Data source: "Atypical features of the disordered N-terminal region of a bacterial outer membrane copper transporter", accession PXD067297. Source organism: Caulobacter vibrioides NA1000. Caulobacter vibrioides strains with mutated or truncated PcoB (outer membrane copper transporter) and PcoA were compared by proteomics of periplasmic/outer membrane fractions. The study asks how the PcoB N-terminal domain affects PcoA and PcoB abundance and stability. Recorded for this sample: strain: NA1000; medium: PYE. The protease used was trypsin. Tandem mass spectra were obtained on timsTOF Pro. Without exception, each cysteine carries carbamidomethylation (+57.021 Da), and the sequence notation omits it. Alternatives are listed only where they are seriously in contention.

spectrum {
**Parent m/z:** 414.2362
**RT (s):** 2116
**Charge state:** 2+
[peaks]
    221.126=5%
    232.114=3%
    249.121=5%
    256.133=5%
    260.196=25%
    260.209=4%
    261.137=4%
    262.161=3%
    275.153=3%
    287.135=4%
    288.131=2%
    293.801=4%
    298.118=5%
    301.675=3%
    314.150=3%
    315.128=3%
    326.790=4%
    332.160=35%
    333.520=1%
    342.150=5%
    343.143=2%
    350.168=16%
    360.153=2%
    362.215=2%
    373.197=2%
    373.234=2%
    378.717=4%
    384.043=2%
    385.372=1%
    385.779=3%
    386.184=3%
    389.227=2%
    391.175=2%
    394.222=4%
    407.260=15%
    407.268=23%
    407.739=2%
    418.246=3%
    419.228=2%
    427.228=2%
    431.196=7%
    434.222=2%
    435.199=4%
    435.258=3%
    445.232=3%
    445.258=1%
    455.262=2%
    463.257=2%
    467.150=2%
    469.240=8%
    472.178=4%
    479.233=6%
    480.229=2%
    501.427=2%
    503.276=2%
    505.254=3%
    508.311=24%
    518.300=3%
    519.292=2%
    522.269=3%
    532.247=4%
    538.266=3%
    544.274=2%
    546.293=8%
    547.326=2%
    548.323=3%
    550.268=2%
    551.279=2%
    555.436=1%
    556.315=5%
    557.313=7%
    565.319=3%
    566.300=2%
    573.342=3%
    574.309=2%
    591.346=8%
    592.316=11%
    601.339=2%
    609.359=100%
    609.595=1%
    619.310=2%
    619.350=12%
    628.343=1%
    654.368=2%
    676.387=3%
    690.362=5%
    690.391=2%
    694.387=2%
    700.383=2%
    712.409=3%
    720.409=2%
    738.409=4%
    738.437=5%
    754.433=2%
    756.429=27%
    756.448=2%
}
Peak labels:
260.196 → y2
407.268 → y3
508.311 → y4
609.359 → y5
756.429 → y6
378.717 → y6^2+
591.346 → y5-H2O
550.268 → b5-H2O
332.160 → internal FTT-H2O
350.168 → internal FTT
463.257 → internal TTFL
Call: AFTTFLK - confident, 99%
Mods: none; Error: -1.3 ppm; Share of listed intensity explained: 48%; Bonds covered: 5 of 6; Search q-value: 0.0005; From protein: Aminopeptidase (CCNA_02933, A0A0H3CBT6); Position in protein: 503-509; Protein's organism: Caulobacter vibrioides; Neutral mass: 826.458 Da